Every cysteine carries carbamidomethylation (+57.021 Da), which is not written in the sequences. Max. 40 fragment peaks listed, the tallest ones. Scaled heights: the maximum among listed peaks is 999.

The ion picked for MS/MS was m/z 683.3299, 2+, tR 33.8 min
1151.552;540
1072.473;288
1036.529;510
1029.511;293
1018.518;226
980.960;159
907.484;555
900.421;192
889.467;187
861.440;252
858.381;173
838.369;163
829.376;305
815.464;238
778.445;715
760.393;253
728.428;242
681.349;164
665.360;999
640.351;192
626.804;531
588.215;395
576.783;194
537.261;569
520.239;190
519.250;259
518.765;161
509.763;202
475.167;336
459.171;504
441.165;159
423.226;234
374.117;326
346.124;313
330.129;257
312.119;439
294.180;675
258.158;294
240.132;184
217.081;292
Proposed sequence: [Acetyl]-ATDEEIKNEFK
Certainty: 99%
Competing matches: -
Formula: C59H92N14O23
Theoretical neutral mass: 1364.6460 Da
Mass error: -0.5 ppm
Matched intensity: 75%
Backbone bonds with an ion: 9 of 10
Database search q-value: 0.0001
Interpreted peaks:
217.081,internal-TD
294.180,y2
312.119,b3-H2O
330.129,b3
346.124,internal-TDE
374.117,internal-DEE
423.226,y3
441.165,b4-H2O
459.171,b4
475.167,internal-TDEE
509.763,y8-H2O++
518.765,y8++
519.250,y4-H2O
520.239,y4-NH3
537.261,y4
588.215,b5
626.804,y10++
665.360,y5
778.445,y6
889.467,y7-H2O
907.484,y7
1018.518,y8-H2O
1036.529,y8
1072.473,b9
1151.552,y9

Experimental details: The sample was taken from Arabidopsis thaliana. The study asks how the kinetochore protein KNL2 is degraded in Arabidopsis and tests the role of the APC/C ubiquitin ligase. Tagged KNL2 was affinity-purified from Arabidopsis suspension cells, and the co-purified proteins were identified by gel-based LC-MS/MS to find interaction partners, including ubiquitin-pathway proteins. The sample: extract: IgG bead affinity purification, in-gel tryptic digest. Protease used: trypsin. The mass spectrometer used for acquisition was maXis.